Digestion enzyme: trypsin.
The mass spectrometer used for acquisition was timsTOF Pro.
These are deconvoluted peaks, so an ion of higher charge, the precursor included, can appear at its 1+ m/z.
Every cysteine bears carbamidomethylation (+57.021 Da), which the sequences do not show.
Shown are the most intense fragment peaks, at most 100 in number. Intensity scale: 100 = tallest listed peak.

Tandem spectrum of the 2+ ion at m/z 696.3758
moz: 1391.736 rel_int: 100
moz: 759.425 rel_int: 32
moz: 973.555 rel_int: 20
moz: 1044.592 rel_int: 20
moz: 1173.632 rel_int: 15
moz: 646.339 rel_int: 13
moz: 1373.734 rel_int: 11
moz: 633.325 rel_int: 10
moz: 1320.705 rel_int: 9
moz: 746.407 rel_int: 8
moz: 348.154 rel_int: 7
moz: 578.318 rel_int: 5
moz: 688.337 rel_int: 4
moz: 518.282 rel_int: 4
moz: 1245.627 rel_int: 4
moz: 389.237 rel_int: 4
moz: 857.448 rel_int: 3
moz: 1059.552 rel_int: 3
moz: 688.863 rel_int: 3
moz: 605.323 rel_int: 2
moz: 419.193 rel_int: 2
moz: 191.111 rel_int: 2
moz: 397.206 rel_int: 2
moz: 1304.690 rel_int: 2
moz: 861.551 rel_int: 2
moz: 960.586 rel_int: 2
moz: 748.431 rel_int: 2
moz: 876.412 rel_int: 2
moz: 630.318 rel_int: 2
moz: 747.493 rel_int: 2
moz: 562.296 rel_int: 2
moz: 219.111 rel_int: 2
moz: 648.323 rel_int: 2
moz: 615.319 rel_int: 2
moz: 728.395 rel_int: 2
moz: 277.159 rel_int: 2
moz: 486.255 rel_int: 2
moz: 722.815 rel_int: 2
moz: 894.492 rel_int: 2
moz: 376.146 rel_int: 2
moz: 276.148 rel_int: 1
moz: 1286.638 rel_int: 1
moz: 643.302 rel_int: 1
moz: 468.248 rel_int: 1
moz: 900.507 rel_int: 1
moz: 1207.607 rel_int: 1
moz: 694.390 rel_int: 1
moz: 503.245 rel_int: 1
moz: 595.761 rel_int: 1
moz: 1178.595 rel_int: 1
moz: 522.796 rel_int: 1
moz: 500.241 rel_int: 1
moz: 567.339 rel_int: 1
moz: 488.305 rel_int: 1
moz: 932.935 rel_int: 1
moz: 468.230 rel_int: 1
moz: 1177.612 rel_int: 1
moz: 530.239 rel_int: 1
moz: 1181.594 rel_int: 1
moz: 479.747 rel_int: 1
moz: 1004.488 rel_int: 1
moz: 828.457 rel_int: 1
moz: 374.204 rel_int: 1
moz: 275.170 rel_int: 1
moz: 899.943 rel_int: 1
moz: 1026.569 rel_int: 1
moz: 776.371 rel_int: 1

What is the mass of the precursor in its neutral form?
The expression (m/z − 1.00728) × 2 evaluates to 1390.737 Da.

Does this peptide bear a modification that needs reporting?
Yes, namely hydroxyisobutyrylation on K5.

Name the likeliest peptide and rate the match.
- AFEAK[hydroxyisobutyryl]LQEIEK 90%

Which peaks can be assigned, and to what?
389.237,y3+
518.282,y4+
646.339,y5+
759.425,y6+
973.555,y7+
1044.592,y8+
522.796,y8++
1173.632,y9+
1320.705,y10+
219.111,b2+
348.154,b3+
419.193,b4+
633.325,b5+
746.407,b6+
1245.627,b10+
578.318,y9-H2O++
615.319,b5-H2O+
728.395,b6-H2O+
857.448,b7-NH3+
1391.736,parent+

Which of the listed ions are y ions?
y3, y4, y5, y6, y7, y8, y9 and y10.